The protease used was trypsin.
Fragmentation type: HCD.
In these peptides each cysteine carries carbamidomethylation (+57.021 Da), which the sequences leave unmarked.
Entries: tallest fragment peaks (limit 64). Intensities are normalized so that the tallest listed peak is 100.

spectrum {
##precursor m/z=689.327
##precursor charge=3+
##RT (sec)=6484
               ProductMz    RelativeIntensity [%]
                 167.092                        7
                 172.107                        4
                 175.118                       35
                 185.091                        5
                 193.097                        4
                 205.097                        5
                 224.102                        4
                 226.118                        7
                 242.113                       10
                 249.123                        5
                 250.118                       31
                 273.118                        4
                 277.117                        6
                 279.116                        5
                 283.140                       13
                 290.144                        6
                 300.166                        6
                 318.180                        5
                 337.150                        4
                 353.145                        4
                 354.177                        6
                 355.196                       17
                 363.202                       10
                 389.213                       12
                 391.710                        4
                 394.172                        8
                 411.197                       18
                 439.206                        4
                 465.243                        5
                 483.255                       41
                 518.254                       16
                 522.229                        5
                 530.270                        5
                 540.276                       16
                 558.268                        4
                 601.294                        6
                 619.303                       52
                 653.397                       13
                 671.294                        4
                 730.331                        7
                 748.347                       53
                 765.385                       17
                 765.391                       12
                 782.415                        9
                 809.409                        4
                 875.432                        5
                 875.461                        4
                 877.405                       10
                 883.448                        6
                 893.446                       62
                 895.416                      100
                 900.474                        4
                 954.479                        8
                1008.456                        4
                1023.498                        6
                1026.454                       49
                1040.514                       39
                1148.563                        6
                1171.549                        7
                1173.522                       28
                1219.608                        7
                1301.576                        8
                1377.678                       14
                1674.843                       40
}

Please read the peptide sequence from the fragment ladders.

The precursor ion (m/z 689.327, charge 3+) has a neutral mass of 2064.959 Da.

y series, read from the C-terminus, starting from water plus a proton (19.018):
y1 175.118: +156.100 = R
y2 290.144: +115.026 = D
y3 389.213: +99.069 = V
y4 518.254: +129.041 = E
y5 619.303: +101.049 = T
y6 748.347: +129.044 = E
y7 895.416: +147.069 = F
y8 1026.454: +131.038 = M
y9 1173.522: +147.068 = F
y10 1301.576: +128.054 = Q
Last y -> MH+ (whole peptide): 764.39 = an unread stretch

Here is the b series, read from the N-terminus and starting from a proton (1.007):
b2 185.091: +184.084 = possibly P + S
b3 242.113: +57.022 = G
b4 355.196: +113.083 = L/I
b5 483.255: +128.059 = Q
b6 540.276: +57.021 = G
b8 765.391: +225.115 = possibly P + Q
b9 893.446: +128.055 = Q
b10 1040.514: +147.068 = F
b11 1171.549: +131.035 = M

So far the sequence reads (184.084 Da)GLQG(225.115 Da)QFMFETEVDR, with masses in place of the unread parts. L is written for L/I.

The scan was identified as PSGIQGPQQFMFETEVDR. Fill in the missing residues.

- PS: calculated 184.085, observed 184.084
- PQ: calculated 225.111, observed 225.115
Total: 2064.957 Da calculated, 2064.959 Da from the precursor.

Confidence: 0.99
Matched peaks: y1 175.118, b2 185.091, b3-18 224.102, PQ internal 226.118, b3 242.113, FE-28 internal 249.123, y2-17 273.118, FE internal 277.117, FM internal 279.116, QGP internal 283.140, y2 290.144, PQQ internal 354.177, b4 355.196, y3 389.213, QGPQ internal 411.197, y7-18^2 439.206, b5-18 465.243, b5 483.255, y4 518.254, b6 540.276, y5-18 601.294, y5 619.303, y6-18 730.331, y6 748.347, b8 765.391, b9-18 875.432, y7-18 877.405, b9 893.446, y7 895.416, y8 1026.454, b10 1040.514, b11 1171.549, y9 1173.522, y10 1301.576